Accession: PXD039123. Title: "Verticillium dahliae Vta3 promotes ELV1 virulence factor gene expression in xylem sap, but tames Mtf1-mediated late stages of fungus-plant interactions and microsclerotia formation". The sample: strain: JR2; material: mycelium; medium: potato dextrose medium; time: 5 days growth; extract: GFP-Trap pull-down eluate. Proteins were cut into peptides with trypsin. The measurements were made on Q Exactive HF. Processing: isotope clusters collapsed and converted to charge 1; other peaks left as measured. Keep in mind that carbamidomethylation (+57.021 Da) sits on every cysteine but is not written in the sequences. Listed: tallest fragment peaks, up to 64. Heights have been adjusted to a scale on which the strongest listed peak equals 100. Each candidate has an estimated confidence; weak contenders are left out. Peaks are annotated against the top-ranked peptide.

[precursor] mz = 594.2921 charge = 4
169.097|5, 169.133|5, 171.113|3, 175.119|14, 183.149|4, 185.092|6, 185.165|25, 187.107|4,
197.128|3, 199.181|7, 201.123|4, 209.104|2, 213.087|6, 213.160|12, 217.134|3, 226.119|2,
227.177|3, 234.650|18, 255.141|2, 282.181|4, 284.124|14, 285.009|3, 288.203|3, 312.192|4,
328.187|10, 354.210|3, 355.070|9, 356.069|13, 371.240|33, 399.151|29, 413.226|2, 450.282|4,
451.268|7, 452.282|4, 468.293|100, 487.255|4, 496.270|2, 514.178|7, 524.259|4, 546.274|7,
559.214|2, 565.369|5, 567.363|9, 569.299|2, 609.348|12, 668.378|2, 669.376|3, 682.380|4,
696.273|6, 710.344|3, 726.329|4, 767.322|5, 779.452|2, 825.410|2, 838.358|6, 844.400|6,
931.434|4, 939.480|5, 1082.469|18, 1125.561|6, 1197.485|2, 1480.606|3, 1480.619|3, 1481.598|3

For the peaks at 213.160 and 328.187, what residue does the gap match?
The gap comes to 115.027. The residue that fits is aspartate (D), residue mass 115.027.

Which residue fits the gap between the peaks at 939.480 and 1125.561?
Here the gap is 186.081, a match for tryptophan (W) with its residue mass of 186.079.

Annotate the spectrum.
175.119 → y1 +R
371.240 → y3 +PV
468.293 → y4 +P
234.650 → y4++
567.363 → y5 +V
682.380 → y6 +D
939.480 → y9 +GAE
1125.561 → y10 +W
213.160 → b2 +VL
328.187 → b3 +D
726.329 → b7
354.210 → y3-NH3
450.282 → y4-H2O
451.268 → y4-NH3
931.434 → y17-NH3++
185.165 → a2
169.097 → int. PA
169.133 → int. VP-CO
185.092 → int. DP-CO
197.128 → int. VP
209.104 → int. AH
213.087 → int. DP
284.124 → int. DPA
399.151 → int. DPAD
524.259 → int. PFAAH
710.344 → int. PFAAHW

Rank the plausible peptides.
VLDPADDPFAAHWGAEDVPPVR
How sure: 99%
Alternative assignments: n/a

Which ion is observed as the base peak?
m/z 468.293 is assigned as y4, that is, the last 4 residues (PPVR), charge 1+.

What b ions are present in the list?
b2, b3 and b7.